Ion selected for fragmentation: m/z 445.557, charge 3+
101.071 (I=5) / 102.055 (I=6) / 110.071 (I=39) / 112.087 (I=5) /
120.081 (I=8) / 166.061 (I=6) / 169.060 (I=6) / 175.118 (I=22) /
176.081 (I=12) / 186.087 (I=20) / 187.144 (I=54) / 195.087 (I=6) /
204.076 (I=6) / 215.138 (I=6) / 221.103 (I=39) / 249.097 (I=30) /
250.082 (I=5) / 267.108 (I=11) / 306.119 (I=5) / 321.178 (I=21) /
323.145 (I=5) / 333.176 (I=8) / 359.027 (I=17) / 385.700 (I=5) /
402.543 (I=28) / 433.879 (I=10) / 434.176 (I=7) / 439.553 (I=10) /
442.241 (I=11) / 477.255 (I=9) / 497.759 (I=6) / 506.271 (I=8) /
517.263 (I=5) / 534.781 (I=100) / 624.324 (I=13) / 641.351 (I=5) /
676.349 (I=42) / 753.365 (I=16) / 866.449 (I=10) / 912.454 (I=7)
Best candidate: EHGQIEFYRR
P(correct): 0.99
Runners-up: none
Mods: none; Formula: C59H87N19O17; Monoisotopic mass: 1333.6527 Da; Explained intensity: 65%; Protein: Vacuolar protein-sorting-associated protein 36 (VPS36, Q86VN1)
Peak assignments:
101.071	Imm-Q
102.055	a1
110.071	Imm-H
112.087	Imm-R-17
120.081	Imm-F
175.118	y1
186.087	int GQ
195.087	int HG
249.097	b2-18
267.108	b2
306.119	b3-18
321.178	y4^2
323.145	int HGQ
385.700	y5^2
402.543	y9^3
434.176	b4-18
439.553	p-18^3
442.241	y6^2
477.255	y3-17
497.759	y7-17^2
506.271	y7^2
534.781	y8^2
624.324	y4-17
641.351	y4
753.365	y5-17
866.449	y6-17

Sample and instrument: Source organism: Homo sapiens. The sample: strain: HEK293; material: cells; extract: total proteome; method: SILAC labelling; fraction: 08. Cleavage enzyme: trypsin. Tandem mass spectra were obtained by HCD.